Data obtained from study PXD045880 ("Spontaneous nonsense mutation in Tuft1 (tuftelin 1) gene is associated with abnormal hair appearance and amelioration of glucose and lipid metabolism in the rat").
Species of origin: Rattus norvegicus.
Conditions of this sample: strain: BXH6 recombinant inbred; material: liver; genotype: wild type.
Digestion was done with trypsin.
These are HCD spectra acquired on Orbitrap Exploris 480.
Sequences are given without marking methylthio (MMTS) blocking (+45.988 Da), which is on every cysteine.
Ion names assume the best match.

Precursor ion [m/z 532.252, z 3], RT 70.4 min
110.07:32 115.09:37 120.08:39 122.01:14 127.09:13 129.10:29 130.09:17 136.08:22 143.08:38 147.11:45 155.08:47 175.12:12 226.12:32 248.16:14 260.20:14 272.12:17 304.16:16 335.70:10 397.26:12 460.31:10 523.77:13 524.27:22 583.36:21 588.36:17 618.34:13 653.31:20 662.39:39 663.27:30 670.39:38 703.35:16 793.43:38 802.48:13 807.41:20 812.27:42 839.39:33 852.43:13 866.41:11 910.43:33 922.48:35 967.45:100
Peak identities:
immonium H: 110.07
y1-H2O: 129.10
y1-NH3: 130.09
y1: 147.11
y2: 260.20
y6²⁺: 335.70
y3: 397.26
y5: 583.36
b6: 663.27
y6: 670.39
b7: 812.27
Top hit: [-17.0265]-QGIDHECLSSVHLK [near certain]
Explained intensity: 28%
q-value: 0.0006
Source protein: Pipecolic acid and sarcosine oxidase (Pipox, F7EUG0)
Species: Rattus norvegicus
Observed mass: 1593.734 Da
Order taken from the database: Q1-E6, S10-V11